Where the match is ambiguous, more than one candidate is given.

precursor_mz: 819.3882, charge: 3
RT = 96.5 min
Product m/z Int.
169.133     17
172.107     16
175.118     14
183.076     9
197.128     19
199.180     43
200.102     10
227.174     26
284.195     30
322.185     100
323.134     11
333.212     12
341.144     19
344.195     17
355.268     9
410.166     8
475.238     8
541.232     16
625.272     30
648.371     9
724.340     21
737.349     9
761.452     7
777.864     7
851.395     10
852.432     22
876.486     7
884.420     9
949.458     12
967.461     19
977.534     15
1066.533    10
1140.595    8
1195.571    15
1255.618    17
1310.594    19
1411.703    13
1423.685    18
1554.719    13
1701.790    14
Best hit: QAGTSNPVFMLDEVDKVGMDFR, 0.99
Modified residues: none
Share of listed intensity explained: 69%
Bonds covered: 14 of 21
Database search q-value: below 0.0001
Protein match: Lon protease (lon, A0A0K2GGH6)
Protein positions: 424-445
Order not shown by the fragments: Q1-A2, G3-N6, P7-V8, G18-D20
Ion assignments:
175.118 → y1
322.185 → y2
625.272 → y5
724.340 → y6
852.432 → y7
967.461 → y8
1066.533 → y9
1195.571 → y10
1310.594 → y11
1423.685 → y12
1554.719 → y13
777.864 → y13^2
1701.790 → y14
851.395 → y14^2
949.458 → y16^2
200.102 → b2
183.076 → b2-NH3
341.144 → b4-NH3
541.232 → b6-H2O
737.349 → b8-H2O
884.420 → b9-H2O
172.107 → a2
169.133 → int PV-CO
197.128 → int PV
344.195 → int PVF
475.238 → int PVFM
Further peaks fit a co-eluting peptide: LLGVDYTDIAMLSVK, charge 2, m/z 819.44; its peaks: b2 227.174, b3 284.195, y3 333.212, y6 648.371, y7 761.452, y8 876.486, y9 977.534, y10 1140.595, y11 1255.618, y13 1411.703

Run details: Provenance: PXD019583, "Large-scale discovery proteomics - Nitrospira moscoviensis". Material from Nitrospira moscoviensis was analysed. The protein sample was treated with trypsin for digestion. Mass spectrometer: Q Exactive.